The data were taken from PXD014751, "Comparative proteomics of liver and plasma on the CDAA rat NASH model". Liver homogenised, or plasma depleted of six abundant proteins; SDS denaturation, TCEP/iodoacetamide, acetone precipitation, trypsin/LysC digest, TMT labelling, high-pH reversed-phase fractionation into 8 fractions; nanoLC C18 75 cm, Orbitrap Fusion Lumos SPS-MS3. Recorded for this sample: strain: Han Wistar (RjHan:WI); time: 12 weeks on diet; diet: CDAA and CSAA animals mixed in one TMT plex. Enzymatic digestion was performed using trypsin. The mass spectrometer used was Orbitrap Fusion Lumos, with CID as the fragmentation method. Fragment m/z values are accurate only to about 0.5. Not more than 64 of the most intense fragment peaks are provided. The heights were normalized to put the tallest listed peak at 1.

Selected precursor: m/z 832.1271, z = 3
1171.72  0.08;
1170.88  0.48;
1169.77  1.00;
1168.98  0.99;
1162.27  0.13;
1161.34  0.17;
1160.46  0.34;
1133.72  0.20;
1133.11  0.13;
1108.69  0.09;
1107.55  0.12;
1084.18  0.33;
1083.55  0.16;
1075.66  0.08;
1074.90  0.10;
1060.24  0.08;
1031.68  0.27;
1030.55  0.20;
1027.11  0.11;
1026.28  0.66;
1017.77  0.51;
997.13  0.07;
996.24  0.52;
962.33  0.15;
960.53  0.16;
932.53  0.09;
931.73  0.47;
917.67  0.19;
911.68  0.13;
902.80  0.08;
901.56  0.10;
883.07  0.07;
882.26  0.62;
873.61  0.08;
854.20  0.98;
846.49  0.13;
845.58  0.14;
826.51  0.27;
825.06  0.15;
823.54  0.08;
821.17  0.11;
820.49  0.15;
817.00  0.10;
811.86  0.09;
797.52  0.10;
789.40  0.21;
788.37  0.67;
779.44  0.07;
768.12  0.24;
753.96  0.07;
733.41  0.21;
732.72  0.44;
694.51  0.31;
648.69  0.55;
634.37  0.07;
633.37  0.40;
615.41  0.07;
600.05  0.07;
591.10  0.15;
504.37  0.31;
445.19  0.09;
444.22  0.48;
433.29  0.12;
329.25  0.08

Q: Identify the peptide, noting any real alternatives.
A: [TMT6plex]-VDQTDLEK[TMT6plex]FNNVEAGK[TMT6plex]
Assignment confidence: 99%

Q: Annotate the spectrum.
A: 854.20 y11^2; 788.37 b5; 1026.28 y14^2; 882.26 b11^2; 996.24 b13^2; 444.22 b2; 931.73 b12^2; 732.72 y9^2; 633.37 y4; 694.51 b8^2; 504.37 y3; 1031.68 b14^2; 826.51 prec-18^3; 768.12 b9^2; 789.40 b5 isotope; 1030.55 b7; 960.53 y7; 1083.55 y15^2; 825.06 b10^2; 962.33 y13^2; 911.68 y12^2; 846.49 y6; 433.29 y2; 1107.55 y8; 797.52 y10^2; 901.56 b6; 445.19 b2 isotope; 1108.69 y8 isotope; 1060.24 b15^2; 329.25 b1; 634.37 y4 isotope; 615.41 y4-18

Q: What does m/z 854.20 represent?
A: The peak at m/z 854.20 is the ion y11^2, which here means the last 11 residues (LEKFNNVEAGK), charge 2+.

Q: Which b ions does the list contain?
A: b1, b2, b5, b6, b7, b8, b9, b10, b11, b12, b13, b14 and b15.